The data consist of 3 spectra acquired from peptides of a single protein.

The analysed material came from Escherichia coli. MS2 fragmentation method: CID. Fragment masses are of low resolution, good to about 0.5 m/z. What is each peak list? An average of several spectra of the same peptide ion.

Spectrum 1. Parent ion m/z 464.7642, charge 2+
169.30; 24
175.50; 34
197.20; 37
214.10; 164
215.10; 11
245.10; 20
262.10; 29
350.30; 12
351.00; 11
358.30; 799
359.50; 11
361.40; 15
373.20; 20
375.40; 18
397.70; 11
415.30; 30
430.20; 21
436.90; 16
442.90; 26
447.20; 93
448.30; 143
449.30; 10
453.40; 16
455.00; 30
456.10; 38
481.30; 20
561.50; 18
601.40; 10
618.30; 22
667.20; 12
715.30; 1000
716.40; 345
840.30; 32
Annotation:
262.10	y2 +SR
448.30	y4 +SV
618.30	y6 +GI
715.30	y7 +P
358.30	y7^2
415.30	y8^2 +N
214.10	b2 +VN
481.30	b5 +PGI
245.10	y2-NH3
430.20	y4-H2O
197.20	b2-NH3
449.30	y4 iso1
716.40	y7 iso1
Proposed sequence: VNPGISVSR (confidence 0.99)

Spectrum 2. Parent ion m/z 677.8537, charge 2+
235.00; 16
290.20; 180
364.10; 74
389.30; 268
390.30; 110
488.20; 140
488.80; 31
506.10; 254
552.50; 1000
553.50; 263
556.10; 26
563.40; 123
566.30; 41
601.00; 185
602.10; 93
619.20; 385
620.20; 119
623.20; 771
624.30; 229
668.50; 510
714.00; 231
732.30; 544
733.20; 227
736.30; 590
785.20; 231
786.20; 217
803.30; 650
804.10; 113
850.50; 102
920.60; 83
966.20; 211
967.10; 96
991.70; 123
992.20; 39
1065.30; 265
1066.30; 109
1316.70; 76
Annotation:
290.20	y2 +DR
389.30	y3 +V
552.50	y4 +Y
623.20	y5 +A
736.30	y6 +L
920.60	y8 +AL
991.70	y9 +A
235.00	b2 +SF
364.10	b3 +E
506.10	b5 +AA
619.20	b6 +L
732.30	b7 +L
803.30	b8 +A
966.20	b9 +Y
1065.30	b10 +V
488.20	b5-H2O
785.20	b8-H2O
668.50	precursor-H2O^2
553.50	y4 iso1
620.20	b6 iso1
624.30	y5 iso1
733.20	b7 iso1
967.10	b9 iso1
1066.30	b10 iso1
Proposed sequence: SFEAALLAYVDR (confidence 0.99)

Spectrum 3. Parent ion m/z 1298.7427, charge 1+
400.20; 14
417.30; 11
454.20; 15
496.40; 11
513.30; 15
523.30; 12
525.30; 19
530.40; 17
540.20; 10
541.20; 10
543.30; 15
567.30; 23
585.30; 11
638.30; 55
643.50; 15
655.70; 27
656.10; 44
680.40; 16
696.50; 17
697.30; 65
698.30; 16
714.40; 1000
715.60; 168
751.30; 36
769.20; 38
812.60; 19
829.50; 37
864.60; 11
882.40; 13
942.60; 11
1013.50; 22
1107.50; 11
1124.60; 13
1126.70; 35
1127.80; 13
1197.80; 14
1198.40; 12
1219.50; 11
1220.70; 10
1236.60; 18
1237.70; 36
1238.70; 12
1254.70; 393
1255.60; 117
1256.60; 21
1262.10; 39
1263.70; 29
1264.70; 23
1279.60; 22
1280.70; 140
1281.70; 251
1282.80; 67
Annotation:
714.40	y6
829.50	y7 +D
1013.50	y9 +AI
1126.70	y10 +L
567.30	b6-H2O
638.30	b7-H2O
751.30	b8-H2O
1280.70	precursor-H2O
1281.70	precursor-NH3
715.60	y6 iso1
1127.80	y10 iso1
Proposed sequence: TALAIDAIINQR (confidence 0.99)

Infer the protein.
ATP synthase subunit alpha (atpA, P0ABB0).

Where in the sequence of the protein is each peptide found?
TALAIDAIINQR (176-187), VNPGISVSR (368-376), SFEAALLAYVDR (466-477).

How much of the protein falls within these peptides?
6%, that is 33 of 513 residues.